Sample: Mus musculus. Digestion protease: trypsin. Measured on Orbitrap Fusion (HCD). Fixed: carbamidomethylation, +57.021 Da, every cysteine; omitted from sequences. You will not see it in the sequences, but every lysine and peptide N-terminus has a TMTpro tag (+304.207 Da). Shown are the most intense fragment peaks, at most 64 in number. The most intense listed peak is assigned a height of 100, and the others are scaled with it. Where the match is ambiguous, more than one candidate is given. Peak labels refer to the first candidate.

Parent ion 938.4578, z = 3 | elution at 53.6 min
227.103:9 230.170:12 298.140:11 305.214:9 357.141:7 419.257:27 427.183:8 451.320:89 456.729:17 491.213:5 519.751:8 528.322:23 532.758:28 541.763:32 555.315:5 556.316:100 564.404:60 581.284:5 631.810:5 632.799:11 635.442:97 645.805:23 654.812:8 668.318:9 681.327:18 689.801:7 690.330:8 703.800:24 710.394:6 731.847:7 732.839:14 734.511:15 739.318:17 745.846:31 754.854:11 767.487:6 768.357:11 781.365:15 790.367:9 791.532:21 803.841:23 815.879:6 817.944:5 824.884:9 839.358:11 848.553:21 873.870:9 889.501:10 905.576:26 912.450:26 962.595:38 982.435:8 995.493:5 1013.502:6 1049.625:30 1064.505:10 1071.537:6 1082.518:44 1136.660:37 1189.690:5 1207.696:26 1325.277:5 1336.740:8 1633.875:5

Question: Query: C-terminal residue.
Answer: K (lysine).

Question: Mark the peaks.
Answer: 451.320 (y1 +K), 564.404 (y2 +L), 635.442 (y3 +A), 734.511 (y4 +V), 791.532 (y5 +G), 848.553 (y6 +G), 905.576 (y7 +G), 962.595 (y8 +G), 1049.625 (y9 +S), 1136.660 (y10 +S), 1207.696 (y11 +A), 1336.740 (y12 +E), 1633.875 (y15 +PEA), 419.257 (b1 +N), 556.316 (b2 +H), 710.394 (b4 +PG), 912.450 (b6 +SD), 456.729 (b6²⁺), 1013.502 (b7 +T), 703.800 (b10²⁺ +S(+79.97)PE), 739.318 (b11²⁺ +A), 803.841 (b12²⁺ +E), 839.358 (b13²⁺ +A), 1189.690 (y11-H2O), 995.493 (b7-H2O), 1082.518 (b8-H3PO4), 541.763 (b8-H3PO4²⁺), 654.812 (b10-H3PO4²⁺), 690.330 (b11-H3PO4²⁺), 754.854 (b12-H3PO4²⁺), 790.367 (b13-H3PO4²⁺), 873.870 (b14-H2O²⁺), 528.322 (a2), 227.103 (int PE), 298.140 (int PEA), 357.141 (int PGSD), 427.183 (int PEAE), 305.214 (cleaved tag)

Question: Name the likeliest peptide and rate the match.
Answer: NHPGSDTS(+79.97)PEAEASSGGGGVALK
How sure: near certain

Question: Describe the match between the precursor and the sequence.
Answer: By calculation the m/z is 938.4581, which means an error of -0.4 ppm.